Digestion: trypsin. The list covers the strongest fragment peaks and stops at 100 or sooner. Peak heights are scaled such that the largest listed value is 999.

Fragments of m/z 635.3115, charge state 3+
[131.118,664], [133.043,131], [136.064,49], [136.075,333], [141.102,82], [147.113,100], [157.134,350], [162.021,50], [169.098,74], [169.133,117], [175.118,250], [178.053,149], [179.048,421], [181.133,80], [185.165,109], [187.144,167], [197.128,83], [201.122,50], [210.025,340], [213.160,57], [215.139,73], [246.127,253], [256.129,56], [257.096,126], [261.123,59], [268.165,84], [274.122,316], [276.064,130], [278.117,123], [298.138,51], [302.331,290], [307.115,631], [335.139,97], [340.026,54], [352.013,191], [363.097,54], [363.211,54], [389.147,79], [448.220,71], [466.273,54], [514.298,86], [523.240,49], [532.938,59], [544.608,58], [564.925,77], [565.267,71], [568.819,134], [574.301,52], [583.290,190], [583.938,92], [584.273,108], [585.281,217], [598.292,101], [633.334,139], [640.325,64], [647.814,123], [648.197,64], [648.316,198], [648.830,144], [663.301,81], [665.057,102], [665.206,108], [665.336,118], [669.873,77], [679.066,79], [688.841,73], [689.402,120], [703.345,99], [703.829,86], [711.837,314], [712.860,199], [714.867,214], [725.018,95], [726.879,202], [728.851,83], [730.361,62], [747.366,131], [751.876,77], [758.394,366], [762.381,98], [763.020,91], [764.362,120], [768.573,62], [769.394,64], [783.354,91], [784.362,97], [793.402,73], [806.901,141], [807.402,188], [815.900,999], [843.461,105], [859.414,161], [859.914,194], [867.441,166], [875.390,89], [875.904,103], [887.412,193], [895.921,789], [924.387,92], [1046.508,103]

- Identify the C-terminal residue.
  Cysteine (C).

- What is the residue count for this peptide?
  16 residues in total.

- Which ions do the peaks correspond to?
  y1: 179.048
y2: 278.117
y3: 335.139
y4: 448.220
y5: 585.281
y8: 867.441
y10^2: 568.819
y11^2: 633.334
y12^2: 714.867
y13^2: 758.394
y14^2: 815.900
y15^2: 895.921
b2: 274.122
b3: 389.147
b12^2: 728.851
y14-H2O^2: 806.901
y14-NH3^2: 807.402
y15-NH3^2: 887.412
a2: 246.127
internal C[Carbamidomethyl]DS: 363.097
C(cam) immonium: 133.043
Y immonium: 136.075

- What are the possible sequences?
  #1 LC[Carbamidomethyl]DSYEIRPGKHLGVC[Carbamidomethyl] 99%